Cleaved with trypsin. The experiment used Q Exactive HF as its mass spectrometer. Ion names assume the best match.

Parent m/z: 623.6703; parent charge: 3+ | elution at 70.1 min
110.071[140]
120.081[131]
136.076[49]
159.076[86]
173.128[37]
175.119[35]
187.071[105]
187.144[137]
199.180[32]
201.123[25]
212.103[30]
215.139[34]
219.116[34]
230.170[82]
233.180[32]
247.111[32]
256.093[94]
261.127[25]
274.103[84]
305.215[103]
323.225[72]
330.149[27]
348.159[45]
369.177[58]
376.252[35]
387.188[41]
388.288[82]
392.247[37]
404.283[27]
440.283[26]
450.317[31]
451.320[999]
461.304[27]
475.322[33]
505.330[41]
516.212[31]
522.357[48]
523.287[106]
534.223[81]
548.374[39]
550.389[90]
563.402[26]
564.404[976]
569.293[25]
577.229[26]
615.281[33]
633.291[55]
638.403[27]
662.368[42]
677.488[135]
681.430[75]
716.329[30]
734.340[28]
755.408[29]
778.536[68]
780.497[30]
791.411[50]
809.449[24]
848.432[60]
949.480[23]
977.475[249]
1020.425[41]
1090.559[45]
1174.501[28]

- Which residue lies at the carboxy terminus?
  Lysine, i.e. K.

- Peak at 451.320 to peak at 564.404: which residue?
  A residue mass of 113.084, that of leucine or isoleucine (L/I), matches the observed gap of 113.084.

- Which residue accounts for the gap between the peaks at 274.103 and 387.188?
  They sit 113.085 apart, and that matches leucine or isoleucine (L/I) (residue mass 113.084).

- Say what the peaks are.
  a2	159.076
internal-SL-28	173.128
b2	187.071
internal-TI-28	187.144
internal-SL	201.123
internal-TI	215.139
internal-M[Oxidation]V-28	219.116
internal-M[Oxidation]V	247.111
b3-18	256.093
internal-LM[Oxidation]	261.127
b3	274.103
whole tag	305.215
internal-SLM[Oxidation]-18	330.149
internal-SLM[Oxidation]	348.159
b4-18	369.177
b4	387.188
y1	451.320
b5-18	516.212
b5	534.223
y2	564.404
b6-64	569.293
b6-18	615.281
b6	633.291
y3	677.488
b7-18	716.329
b7	734.340
y4	778.536
b10	1020.425
b12-18	1174.501

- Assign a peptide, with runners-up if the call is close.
  DASLM[Oxidation]VTNDGATILK[TMTpro]
Confidence in the match: 0.99